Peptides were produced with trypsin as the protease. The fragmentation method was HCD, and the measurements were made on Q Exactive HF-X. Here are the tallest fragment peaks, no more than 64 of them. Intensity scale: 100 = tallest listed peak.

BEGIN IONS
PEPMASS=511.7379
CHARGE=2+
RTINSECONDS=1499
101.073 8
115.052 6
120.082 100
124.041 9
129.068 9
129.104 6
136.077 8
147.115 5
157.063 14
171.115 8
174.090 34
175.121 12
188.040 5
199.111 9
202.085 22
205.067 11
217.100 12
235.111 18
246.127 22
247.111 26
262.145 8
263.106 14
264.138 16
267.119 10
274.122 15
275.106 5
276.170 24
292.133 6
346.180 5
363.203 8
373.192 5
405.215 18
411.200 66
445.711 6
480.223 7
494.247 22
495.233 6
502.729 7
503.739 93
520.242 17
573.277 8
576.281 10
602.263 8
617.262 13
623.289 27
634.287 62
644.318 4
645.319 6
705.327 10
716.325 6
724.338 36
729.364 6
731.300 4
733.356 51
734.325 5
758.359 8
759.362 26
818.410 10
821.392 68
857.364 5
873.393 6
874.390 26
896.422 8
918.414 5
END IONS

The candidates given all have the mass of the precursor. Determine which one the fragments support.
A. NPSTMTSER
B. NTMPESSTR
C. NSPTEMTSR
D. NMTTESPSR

Answer: C, NSPTEMTSR.

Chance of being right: 0.99
What each peak is: {"821.392": "y7", "411.200": "y7++", "724.338": "y6", "174.090": "a2", "623.289": "y5", "494.247": "y4", "202.085": "b2", "175.121": "y1", "363.203": "y3", "502.729": "parent-H2O++", "445.711": "y8-H2O++", "346.180": "y3-NH3"}